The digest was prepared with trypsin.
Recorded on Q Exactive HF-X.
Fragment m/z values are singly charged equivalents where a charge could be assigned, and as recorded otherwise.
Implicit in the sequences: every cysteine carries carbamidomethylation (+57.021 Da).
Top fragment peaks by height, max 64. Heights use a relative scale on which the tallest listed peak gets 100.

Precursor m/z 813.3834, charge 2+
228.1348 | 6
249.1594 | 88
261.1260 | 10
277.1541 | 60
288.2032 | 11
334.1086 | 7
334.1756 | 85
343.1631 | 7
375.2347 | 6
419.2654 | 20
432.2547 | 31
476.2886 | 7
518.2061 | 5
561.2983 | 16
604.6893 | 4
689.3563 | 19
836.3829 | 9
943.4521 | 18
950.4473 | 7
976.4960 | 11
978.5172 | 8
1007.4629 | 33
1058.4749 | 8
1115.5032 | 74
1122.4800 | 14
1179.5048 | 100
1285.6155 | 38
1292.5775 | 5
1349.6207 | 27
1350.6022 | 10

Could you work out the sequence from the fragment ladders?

The 2+ precursor at m/z 813.3834 corresponds to a neutral mass of 1624.752 Da.

y ladder as read from the C-terminus, with water plus a proton (19.018) as the base:
y2 288.2032: +269.1854 = a gap (could be L/I + R, in either order)
y3 375.2347: +87.0315 = S
y4 432.2547: +57.0200 = G
y5 561.2983: +129.0436 = E
y6 689.3563: +128.0580 = Q
y7 836.3829: +147.0266 = M(+15.99)
y9 1007.4629: +171.0800 = a gap (could be G + N, in either order)
y10 1122.4800: +115.0171 = D
y11 1179.5048: +57.0248 = G
y12 1292.5775: +113.0727 = L/I
The whole peptide (MH+) lies 333.18 above the last y ion, matching a stretch of undetermined residues

b-ion series, N-terminus onward, starting at 1.007 (a proton):
b2 277.1541: +276.1468 = a gap (could be L/I + Y, in either order)
b3 334.1756: +57.0215 = G

Putting the steps together: [gap 276.1468]GLGD[gap 171.0800]M[Oxidation]QEGS[gap 269.1854]. This is not a full sequence. L stands for leucine or isoleucine, which have the same mass.

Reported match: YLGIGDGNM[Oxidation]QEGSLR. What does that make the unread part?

YL weighs 276.147, for the gap of 276.1468.
GN weighs 171.064, for the gap of 171.0800.
LR weighs 269.185, for the gap of 269.1854.
Whole peptide: calculated 1624.752 Da, measured 1624.752.

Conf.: 99%
Matched peaks: 1179.5048 = y(11), 249.1594 = a(2), 334.1756 = b(3), 1115.5032 = y(11)-CH4SO, 277.1541 = b(2), 1285.6155 = y(13)-CH4SO, 1007.4629 = y(9), 432.2547 = y(4), 1349.6207 = y(13), 689.3563 = y(6), 943.4521 = y(9)-CH4SO, 561.2983 = y(5), 1122.4800 = y(10), 288.2032 = y(2), 836.3829 = y(7), 343.1631 = int. GIGD, 950.4473 = y(8), 375.2347 = y(3), 228.1348 = int. GIG, 1292.5775 = y(12)